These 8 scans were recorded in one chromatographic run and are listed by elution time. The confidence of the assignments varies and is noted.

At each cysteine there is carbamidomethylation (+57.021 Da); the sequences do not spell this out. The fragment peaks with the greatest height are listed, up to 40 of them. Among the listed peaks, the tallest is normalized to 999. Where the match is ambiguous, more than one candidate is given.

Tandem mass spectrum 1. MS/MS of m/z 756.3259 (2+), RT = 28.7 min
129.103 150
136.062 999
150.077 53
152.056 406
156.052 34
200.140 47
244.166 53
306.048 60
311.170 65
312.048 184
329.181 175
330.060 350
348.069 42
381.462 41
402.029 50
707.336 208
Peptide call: KAEPS[Phospho]EVDMNSPK (confidence 45%); KAEPSEVDMNS[Phospho]PK (confidence 40%)
Too few site-determining ions to place the modification firmly.
Protein's organism: Homo sapiens
Peak labels, assuming the first:
129.103 150 y(1)-H2O
136.062 999 ?
150.077 53 ?
152.056 406 ?
156.052 34 ?
200.140 47 b(2)
244.166 53 y(2)
306.048 60 ?
311.170 65 b(3)-H2O
312.048 184 ?
329.181 175 b(3)
330.060 350 ?
348.069 42 ?
381.462 41 ?
402.029 50 ?
707.336 208 precursor-H3PO4++

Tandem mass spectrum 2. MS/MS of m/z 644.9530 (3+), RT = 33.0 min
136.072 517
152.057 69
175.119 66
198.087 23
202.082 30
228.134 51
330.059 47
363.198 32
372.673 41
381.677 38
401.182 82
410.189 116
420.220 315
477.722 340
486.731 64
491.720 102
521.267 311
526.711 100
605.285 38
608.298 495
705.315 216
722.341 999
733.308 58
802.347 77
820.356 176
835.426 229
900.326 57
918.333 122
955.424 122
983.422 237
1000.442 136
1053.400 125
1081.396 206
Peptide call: QS[Phospho]LTHGSSGYINSTGSTR (confidence 30%); QSLTHGS[Phospho]SGYINSTGSTR (confidence 25%); QSLT[Phospho]HGSSGYINSTGSTR (confidence 15%); QSLTHGSS[Phospho]GYINSTGSTR (confidence 15%)
Too few site-determining ions to place the modification firmly.
Protein's organism: Homo sapiens
Peak labels, assuming the first:
136.072 517 ?
152.057 69 ?
175.119 66 y(1)
198.087 23 b(2)-H3PO4
202.082 30 NS internal
228.134 51 IN internal
330.059 47 ?
363.198 32 y(3)
372.673 41 ?
381.677 38 ?
401.182 82 ?
410.189 116 ?
420.220 315 y(4)
477.722 340 ?
486.731 64 ?
491.720 102 ?
521.267 311 y(5)
526.711 100 ?
605.285 38 ?
608.298 495 y(6)
705.315 216 y(7)-NH3
722.341 999 y(7)
733.308 58 ?
802.347 77 ?
820.356 176 ?
835.426 229 y(8)
900.326 57 ?
918.333 122 b(9)-NH3
955.424 122 ?
983.422 237 ?
1000.442 136 b(10)-H3PO4
1053.400 125 ?
1081.396 206 b(10)-NH3

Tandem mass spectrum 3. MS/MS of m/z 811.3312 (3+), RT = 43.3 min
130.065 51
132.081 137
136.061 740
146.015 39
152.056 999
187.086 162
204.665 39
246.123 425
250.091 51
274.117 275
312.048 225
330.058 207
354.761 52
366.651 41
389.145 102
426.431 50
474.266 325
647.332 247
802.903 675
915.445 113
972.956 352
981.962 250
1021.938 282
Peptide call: SWDSSS[Phospho]PVDRPEPEAAS[Phospho]PTTR (confidence 60%); SWDS[Phospho]SSPVDRPEPEAAS[Phospho]PTTR (confidence 20%); SWDSS[Phospho]SPVDRPEPEAAS[Phospho]PTTR (confidence 10%)
Too few site-determining ions to place the modification firmly.
Protein's organism: Homo sapiens
Peak labels, assuming the first:
130.065 51 ?
132.081 137 ?
136.061 740 ?
146.015 39 ?
152.056 999 ?
187.086 162 ?
204.665 39 ?
246.123 425 a(2)
250.091 51 ?
274.117 275 b(2)
312.048 225 ?
330.058 207 ?
354.761 52 ?
366.651 41 ?
389.145 102 b(3)
426.431 50 ?
474.266 325 y(4)
647.332 247 y(12)-H3PO4++
802.903 675 y(15)-H3PO4++
915.445 113 ?
972.956 352 ?
981.962 250 ?
1021.938 282 ?

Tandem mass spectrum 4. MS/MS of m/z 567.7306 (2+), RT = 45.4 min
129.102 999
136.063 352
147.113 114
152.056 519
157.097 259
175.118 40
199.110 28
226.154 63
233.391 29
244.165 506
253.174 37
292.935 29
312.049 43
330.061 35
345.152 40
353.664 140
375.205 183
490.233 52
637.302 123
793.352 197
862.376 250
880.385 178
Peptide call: GVSS[Phospho]SFDMPK (confidence 45%); GVSSS[Phospho]FDMPK (confidence 35%); GVS[Phospho]SSFDMPK (confidence 15%)
Too few site-determining ions to place the modification firmly.
Protein's organism: Homo sapiens
Peak labels, assuming the first:
129.102 999 a(2)
136.063 352 ?
147.113 114 y(1)
152.056 519 ?
157.097 259 b(2)
175.118 40 ?
199.110 28 ?
226.154 63 y(2)-H2O
233.391 29 ?
244.165 506 y(2)
253.174 37 ?
292.935 29 ?
312.049 43 ?
330.061 35 ?
345.152 40 ?
353.664 140 y(6)-H2O++
375.205 183 y(3)
490.233 52 y(4)
637.302 123 y(5)
793.352 197 y(7)-H3PO4
862.376 250 ?
880.385 178 y(8)-H3PO4

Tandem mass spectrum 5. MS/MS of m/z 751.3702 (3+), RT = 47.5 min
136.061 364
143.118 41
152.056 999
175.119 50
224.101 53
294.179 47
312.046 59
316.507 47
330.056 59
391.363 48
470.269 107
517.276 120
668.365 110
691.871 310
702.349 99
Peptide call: GSLAEAVGSPPPAAT[Phospho]PTPTPPTR (confidence 35%); GSLAEAVGSPPPAATPT[Phospho]PTPPTR (confidence 15%)
Too few site-determining ions to place the modification firmly.
Peak labels, assuming the first:
136.061 364 ?
143.118 41 ?
152.056 999 ?
175.119 50 y(1)
224.101 53 ?
294.179 47 ?
312.046 59 ?
316.507 47 ?
330.056 59 ?
391.363 48 ?
470.269 107 y(4)
517.276 120 ?
668.365 110 y(6)
691.871 310 y(14)-H3PO4++
702.349 99 ?

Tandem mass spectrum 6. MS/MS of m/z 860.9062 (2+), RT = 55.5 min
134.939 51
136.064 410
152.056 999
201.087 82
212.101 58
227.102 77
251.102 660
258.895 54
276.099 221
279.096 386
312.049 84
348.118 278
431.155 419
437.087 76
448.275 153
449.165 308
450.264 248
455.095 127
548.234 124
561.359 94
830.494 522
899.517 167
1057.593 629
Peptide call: DYSTVSAS[Phospho]PTALSTLK (confidence 90%)
Chemical formula: C71H118N17O30P
Explained intensity: 57%
Bond coverage: 4 of 15
Protein's organism: Homo sapiens
Peak labels:
134.939 51 ?
136.064 410 ?
152.056 999 ?
201.087 82 ?
212.101 58 ?
227.102 77 ?
251.102 660 a(2)
258.895 54 ?
276.099 221 ?
279.096 386 b(2)
312.049 84 ?
348.118 278 b(3)-H2O
431.155 419 ?
437.087 76 ?
448.275 153 y(4)
449.165 308 b(4)-H2O
450.264 248 y(9)-H3PO4++
455.095 127 ?
548.234 124 b(5)-H2O
561.359 94 y(5)
830.494 522 y(8)
899.517 167 y(9)-H3PO4
1057.593 629 y(11)-H3PO4

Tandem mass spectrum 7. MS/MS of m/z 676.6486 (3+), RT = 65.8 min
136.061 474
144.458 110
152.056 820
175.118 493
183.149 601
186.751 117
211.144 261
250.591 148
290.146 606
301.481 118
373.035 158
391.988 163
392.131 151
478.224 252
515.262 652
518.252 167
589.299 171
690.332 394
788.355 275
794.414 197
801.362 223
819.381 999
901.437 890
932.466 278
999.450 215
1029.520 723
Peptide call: S[Phospho]PGSPPGPELPIETALDDR (confidence 65%); SPGS[Phospho]PPGPELPIETALDDR (confidence 30%)
Too few site-determining ions to place the modification firmly.
Protein's organism: Homo sapiens
Peak labels, assuming the first:
136.061 474 ?
144.458 110 ?
152.056 820 ?
175.118 493 y(1)
183.149 601 LP-CO internal
186.751 117 ?
211.144 261 LP internal
250.591 148 ?
290.146 606 y(2)
301.481 118 ?
373.035 158 ?
391.988 163 ?
392.131 151 ?
478.224 252 PPGPE internal
515.262 652 y(9)++
518.252 167 y(4)
589.299 171 y(5)
690.332 394 y(6)
788.355 275 b(9)-H3PO4
794.414 197 ?
801.362 223 y(7)-H2O
819.381 999 y(7)
901.437 890 b(10)-H3PO4
932.466 278 y(8)
999.450 215 ?
1029.520 723 y(9)

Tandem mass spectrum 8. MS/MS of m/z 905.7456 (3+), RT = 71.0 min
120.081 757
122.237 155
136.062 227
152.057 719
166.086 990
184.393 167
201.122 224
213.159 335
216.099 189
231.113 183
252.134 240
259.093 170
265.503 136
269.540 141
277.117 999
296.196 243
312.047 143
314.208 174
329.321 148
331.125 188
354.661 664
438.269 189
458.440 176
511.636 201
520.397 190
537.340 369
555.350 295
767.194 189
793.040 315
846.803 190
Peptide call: IVTVAAISQDSNPAT[Phospho]PNVSTNMEEF (confidence 25%); IVTVAAISQDSNPATPNVS[Phospho]TNMEEF (confidence 20%); IVTVAAISQDSNPATPNVST[Phospho]NMEEF (confidence 10%); IVTVAAISQDS[Phospho]NPATPNVSTNMEEF (confidence 5%)
Too few site-determining ions to place the modification firmly.
Peak labels, assuming the first:
120.081 757 immonium F
122.237 155 ?
136.062 227 ?
152.057 719 ?
166.086 990 y(1)
184.393 167 ?
201.122 224 VT internal
213.159 335 b(2)
216.099 189 SQ internal
231.113 183 ?
252.134 240 ?
259.093 170 EE internal
265.503 136 ?
269.540 141 ?
277.117 999 y(2)-H2O
296.196 243 b(3)-H2O
312.047 143 ?
314.208 174 b(3)
329.321 148 ?
331.125 188 SQD internal
354.661 664 ?
438.269 189 ?
458.440 176 ?
511.636 201 ?
520.397 190 ?
537.340 369 b(6)-H2O
555.350 295 b(6)
767.194 189 ?
793.040 315 ?
846.803 190 ?

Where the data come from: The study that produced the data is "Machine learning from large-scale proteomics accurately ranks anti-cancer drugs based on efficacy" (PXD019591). The sample under study is from Homo sapiens. Experimental condition: material: cancer cell line. The proteins were cleaved with trypsin. Note that the instrument was Q Exactive Plus.